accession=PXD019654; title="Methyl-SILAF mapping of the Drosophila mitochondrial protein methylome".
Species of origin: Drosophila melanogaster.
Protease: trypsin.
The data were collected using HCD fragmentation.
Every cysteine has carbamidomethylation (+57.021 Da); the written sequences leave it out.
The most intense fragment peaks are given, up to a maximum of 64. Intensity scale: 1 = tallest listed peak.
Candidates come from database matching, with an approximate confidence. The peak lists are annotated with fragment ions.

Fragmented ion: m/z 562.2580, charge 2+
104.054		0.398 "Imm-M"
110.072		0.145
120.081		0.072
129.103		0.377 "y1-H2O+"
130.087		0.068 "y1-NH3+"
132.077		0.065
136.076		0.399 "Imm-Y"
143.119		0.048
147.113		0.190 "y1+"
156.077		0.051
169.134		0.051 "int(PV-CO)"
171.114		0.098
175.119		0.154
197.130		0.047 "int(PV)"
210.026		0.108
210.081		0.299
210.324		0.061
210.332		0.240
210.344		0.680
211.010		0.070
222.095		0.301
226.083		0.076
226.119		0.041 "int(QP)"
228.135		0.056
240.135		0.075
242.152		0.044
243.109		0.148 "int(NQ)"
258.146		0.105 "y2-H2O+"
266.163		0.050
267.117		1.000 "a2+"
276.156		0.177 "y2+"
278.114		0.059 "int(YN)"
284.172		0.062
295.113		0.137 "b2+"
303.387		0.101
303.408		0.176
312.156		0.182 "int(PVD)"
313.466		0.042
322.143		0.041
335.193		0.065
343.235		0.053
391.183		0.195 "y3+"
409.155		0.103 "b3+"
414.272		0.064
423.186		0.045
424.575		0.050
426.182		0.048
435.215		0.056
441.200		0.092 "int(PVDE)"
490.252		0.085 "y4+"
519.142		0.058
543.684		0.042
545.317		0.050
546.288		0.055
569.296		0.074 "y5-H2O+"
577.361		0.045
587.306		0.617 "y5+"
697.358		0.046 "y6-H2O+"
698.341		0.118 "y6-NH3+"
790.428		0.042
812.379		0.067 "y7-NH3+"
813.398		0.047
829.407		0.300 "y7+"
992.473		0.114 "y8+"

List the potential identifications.
#1 MYNQPVDEK (good)

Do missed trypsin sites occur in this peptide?
Count: 0.